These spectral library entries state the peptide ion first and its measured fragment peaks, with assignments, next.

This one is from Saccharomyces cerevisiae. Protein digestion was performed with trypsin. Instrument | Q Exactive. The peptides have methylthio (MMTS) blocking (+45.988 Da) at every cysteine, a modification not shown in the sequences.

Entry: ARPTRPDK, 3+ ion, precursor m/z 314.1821
BEGIN PEAKS
70.066   45.0 immonium P
84.081   100.0 immonium K-NH3
85.066   5.6
91.055   15.9
95.061   3.7
112.087   5.5 immonium R-NH3
114.066   4.7
115.087   8.5
129.102   18.6 y1-H2O
130.086   26.8 y1-NH3
147.113   13.0 y1
149.024   6.2
171.113   3.8
211.119   40.8 b2-NH3
213.086   4.2 internal-PD
228.145   17.4 b2
262.139   5.4 y2
284.148   2.7
291.677   17.8 b5++
338.182   5.1
340.203   3.2 b6++
349.211   4.8
355.209   3.9 internal-RPT
357.201   12.3 y6++
359.191   6.1 y3
361.725   16.1
362.689   3.4
374.711   2.7
397.717   51.0 b7++
406.230   9.7
406.723   46.7
426.738   4.5 y7-NH3++
443.271   4.1
462.254   5.6
495.302   3.5
565.321   6.8 b5-NH3
567.289   15.6 internal-PTRPD
584.315   3.8
585.299   8.6
616.341   4.4 y5
END PEAKS
Probability correct: 99%

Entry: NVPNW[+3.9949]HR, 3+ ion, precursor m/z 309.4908
BEGIN PEAKS
70.066   100.0 immonium P
72.081   91.0 immonium V
84.045   7.8
84.081   19.9
86.097   78.4
87.055   8.9 a1
88.040   9.3
110.071   12.4 immonium H
115.087   21.2
120.081   7.0
127.086   23.1
129.102   19.8
130.086   8.3
136.075   53.8
141.102   13.7
143.081   9.0
147.112   13.5
152.070   14.5
169.097   10.3
175.118   59.0 y1
186.123   29.1 a2
212.102   8.5 internal-PN
229.628   55.9
235.119   10.9
272.171   10.4
274.186   25.6
288.202   23.3
312.178   13.1 y2
334.184   15.6
357.176   32.6 y5++
375.235   17.1
401.284   9.0
458.248   7.2
474.302   18.2
485.224   7.2 y3-NH3
501.257   22.9
502.251   19.7 y3
530.304   17.7
545.339   7.4
616.293   25.2 y4
END PEAKS
Probability correct: 90%

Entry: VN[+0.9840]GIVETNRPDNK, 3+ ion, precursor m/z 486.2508
BEGIN PEAKS
110.071   17.4
129.102   100.0 y1-H2O
130.086   14.2 y1-NH3
136.076   27.2
143.118   29.3
147.112   21.4 y1
169.097   20.7
171.113   13.3
175.119   19.9
186.123   12.5
187.107   24.6 a2
201.123   13.2
215.102   18.4 b2
216.134   18.4
223.154   11.0
226.118   13.3
244.129   14.7 a3
244.165   10.0
261.155   27.8 y2
272.124   13.7 b3
286.139   16.8 internal-N[+0.9840]GI
288.203   14.3
339.201   12.2
370.686   25.5
428.224   14.1
473.234   9.6 y4
475.261   11.2
536.771   21.2 y9++
643.326   27.5
710.371   11.0
721.311   13.8
756.428   21.2
759.470   12.9
812.393   16.6
825.394   10.8
844.424   28.7 y7
973.464   35.6 y8
982.486   10.2
1072.531   23.1 y9
1073.521   11.4
END PEAKS
Probability correct: 95%